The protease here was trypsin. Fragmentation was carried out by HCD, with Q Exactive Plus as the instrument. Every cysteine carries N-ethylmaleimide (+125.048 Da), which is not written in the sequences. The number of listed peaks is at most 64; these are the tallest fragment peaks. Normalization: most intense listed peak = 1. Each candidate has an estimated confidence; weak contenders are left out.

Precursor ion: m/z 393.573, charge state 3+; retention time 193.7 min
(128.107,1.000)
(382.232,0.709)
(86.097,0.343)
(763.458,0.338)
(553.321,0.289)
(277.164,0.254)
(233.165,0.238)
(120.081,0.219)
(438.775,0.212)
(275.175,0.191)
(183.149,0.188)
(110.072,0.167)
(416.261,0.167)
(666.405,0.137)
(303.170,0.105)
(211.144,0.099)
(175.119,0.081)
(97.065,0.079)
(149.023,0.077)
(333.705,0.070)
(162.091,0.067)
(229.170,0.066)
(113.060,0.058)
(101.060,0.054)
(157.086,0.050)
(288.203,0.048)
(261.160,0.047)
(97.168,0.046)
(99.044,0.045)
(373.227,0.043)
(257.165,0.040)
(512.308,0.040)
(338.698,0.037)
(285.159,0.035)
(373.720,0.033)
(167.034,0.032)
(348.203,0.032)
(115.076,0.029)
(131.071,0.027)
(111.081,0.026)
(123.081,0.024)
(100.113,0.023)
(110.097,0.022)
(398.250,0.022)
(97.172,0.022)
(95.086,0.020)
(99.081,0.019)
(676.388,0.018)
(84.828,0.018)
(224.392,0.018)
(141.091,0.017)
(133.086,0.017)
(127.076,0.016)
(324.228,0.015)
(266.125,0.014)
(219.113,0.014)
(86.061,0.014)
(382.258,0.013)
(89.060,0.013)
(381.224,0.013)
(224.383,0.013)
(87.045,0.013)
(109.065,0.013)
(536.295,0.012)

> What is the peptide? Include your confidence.
- (+42.01)-LFLPLHQLR - 85%
- anything else - 15%

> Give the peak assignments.
Imm-L/I = 86.097 | Imm-H = 110.072 | Imm-F = 120.081 | a1 = 128.107 | y1 = 175.119 | int. LP-CO = 183.149 | int. LP = 211.144 | int. FL-CO = 233.165 | int. FL = 261.160 | int. HQ = 266.125 | a2 = 275.175 | y4++ = 277.164 | b2-H2O = 285.159 | y2 = 288.203 | b2 = 303.170 | int. LPL = 324.228 | y5++ = 333.705 | int. PLH = 348.203 | b6-H2O++ = 373.227 | y6-NH3++ = 373.720 | b6++ = 382.232 | y3-H2O = 398.250 | y7++ = 438.775 | y8++ = 512.308 | y4-NH3 = 536.295 | y4 = 553.321 | y5 = 666.405 | b6 = 763.458

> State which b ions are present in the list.
b2 and b6.

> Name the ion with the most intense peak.
The ion at m/z 128.107 is a1, corresponding to the first residue (L), charge 1+, minus CO.

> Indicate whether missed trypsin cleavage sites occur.
None present.